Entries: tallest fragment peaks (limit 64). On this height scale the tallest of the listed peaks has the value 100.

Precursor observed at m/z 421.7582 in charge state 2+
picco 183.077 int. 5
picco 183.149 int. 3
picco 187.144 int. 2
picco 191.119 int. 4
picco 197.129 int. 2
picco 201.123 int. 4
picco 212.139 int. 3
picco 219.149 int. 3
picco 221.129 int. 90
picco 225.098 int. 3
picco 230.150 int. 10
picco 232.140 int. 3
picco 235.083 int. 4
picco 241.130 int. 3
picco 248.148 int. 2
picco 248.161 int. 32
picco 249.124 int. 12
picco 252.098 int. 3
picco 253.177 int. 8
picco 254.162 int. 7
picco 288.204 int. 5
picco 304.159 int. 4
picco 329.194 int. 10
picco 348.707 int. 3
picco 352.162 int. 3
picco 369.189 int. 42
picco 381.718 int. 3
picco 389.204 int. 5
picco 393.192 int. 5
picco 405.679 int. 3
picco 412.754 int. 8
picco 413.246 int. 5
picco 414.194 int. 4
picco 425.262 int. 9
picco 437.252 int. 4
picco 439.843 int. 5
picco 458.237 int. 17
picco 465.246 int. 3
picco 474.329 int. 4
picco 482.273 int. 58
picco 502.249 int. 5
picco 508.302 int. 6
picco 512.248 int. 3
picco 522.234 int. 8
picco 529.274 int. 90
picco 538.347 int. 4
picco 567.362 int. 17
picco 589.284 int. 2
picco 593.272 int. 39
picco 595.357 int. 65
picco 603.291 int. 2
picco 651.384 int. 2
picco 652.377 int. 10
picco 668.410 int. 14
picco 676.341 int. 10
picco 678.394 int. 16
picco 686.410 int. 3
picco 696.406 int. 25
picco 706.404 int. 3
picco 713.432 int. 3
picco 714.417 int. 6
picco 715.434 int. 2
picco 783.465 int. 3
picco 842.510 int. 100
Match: RPDLLTK [99%]
Modifications: none; Elemental formula: C37H67N11O11; Calculated monoisotopic mass: 841.5022 Da; Intensity explained: 49%; Bond coverage: 6 of 6; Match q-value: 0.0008; From protein: Serine/threonine-protein kinase CBK1 (CBK1, P53894); Position in protein: 271-277; Protein's organism: Saccharomyces cerevisiae; Observed mass: 841.502 Da
Annotation:
y2: 248.161
y4: 474.329
y6: 686.410
b2: 254.162
b3: 369.189
b4: 482.273
b5: 595.357
b6: 696.406
b6^2: 348.707
y2-H2O: 230.150
b3-NH3: 352.162
b4-NH3: 465.246
b6-H2O: 678.394
a5: 567.362
a6: 668.410
precursor-H2O^2: 412.754
precursor-NH3^2: 413.246
precursor: 842.510

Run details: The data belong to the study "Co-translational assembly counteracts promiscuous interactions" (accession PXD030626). The sample was obtained from Saccharomyces cerevisiae. Sample details: material: affinity pull-down eluate. Proteins were digested with trypsin. The peptides were measured on Orbitrap Fusion Lumos. Multiply charged fragments may be listed at their singly charged m/z, since the data were charge-deconvoluted.